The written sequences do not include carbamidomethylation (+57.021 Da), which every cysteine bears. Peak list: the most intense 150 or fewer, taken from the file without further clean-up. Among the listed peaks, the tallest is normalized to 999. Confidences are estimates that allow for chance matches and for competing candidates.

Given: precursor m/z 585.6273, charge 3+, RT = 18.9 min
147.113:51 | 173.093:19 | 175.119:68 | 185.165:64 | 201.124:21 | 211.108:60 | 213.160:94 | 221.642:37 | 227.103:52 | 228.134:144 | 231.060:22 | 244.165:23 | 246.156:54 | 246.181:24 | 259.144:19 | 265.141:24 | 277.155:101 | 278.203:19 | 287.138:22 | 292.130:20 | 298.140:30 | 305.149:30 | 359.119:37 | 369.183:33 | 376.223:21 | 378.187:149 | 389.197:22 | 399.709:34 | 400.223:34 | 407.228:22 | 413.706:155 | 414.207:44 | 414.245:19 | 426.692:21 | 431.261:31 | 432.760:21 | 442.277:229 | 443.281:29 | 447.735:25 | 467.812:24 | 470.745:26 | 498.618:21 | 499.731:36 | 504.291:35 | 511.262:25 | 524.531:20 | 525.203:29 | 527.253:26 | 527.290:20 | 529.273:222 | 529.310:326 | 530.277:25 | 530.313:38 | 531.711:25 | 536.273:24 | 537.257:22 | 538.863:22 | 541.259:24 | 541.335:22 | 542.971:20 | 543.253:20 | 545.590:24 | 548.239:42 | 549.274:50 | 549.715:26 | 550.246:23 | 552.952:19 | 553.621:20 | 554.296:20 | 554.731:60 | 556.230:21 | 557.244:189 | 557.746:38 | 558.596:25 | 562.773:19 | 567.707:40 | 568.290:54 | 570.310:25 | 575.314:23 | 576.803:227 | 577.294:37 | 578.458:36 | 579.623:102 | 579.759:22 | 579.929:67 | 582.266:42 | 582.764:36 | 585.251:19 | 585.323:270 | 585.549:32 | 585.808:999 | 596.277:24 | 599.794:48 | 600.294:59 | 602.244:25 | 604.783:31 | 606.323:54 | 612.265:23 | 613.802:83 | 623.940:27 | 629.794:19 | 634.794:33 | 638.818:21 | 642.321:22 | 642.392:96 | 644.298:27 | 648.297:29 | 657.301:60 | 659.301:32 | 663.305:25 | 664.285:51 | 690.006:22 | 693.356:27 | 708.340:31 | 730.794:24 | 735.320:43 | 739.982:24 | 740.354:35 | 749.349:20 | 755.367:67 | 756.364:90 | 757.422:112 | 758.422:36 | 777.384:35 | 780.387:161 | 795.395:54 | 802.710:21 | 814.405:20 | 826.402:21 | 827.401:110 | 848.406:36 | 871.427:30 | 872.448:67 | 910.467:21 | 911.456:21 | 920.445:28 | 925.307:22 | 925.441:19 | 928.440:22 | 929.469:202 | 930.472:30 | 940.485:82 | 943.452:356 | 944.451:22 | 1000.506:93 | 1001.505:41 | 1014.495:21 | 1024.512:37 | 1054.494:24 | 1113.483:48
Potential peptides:
* RKEDPEAGDDLSPVAR (confidence 99%)
Modified residues: none | Elemental formula: C72H119N23O28 | Theoretical neutral mass: 1753.8595 Da | Error: +0.3 ppm | Neutral mass: 1753.860 Da
Peak labels:
175.12,y1
201.12,int LS
221.64,y4++
227.10,int PE
231.06,int DD
246.16,y2
265.14,b4++
298.14,int PEA
359.12,int AGDD
369.18,b6-H2O++
378.19,b6++
413.71,b7++
414.21,b7++ 13C
414.25,b3
442.28,y4
443.28,y4 13C
499.73,b9++
511.26,b4-H2O
529.27,b4
529.31,y5
530.28,b4 13C
530.31,y5 13C
548.24,b10-H2O++
557.24,b10++
557.75,b10++ 13C
579.62,precursor-H2O+++
604.78,b11-H2O++
613.80,y12++
642.39,y6
648.30,b12-H2O++
657.30,b12++
755.37,b6
757.42,y7
758.42,y7 13C
826.40,b7
872.45,y8
911.46,y9-H2O
929.47,y9
930.47,y9 13C
1000.51,y10
1001.51,y10 13C
1113.48,b10

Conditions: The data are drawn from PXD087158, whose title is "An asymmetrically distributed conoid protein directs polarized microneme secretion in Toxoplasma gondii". The sample was sourced from Toxoplasma gondii ME49. Conditions of this sample: extract: streptavidin enrichment of biotinylated proteins, in-gel tryptic digest. Digestion protease: trypsin.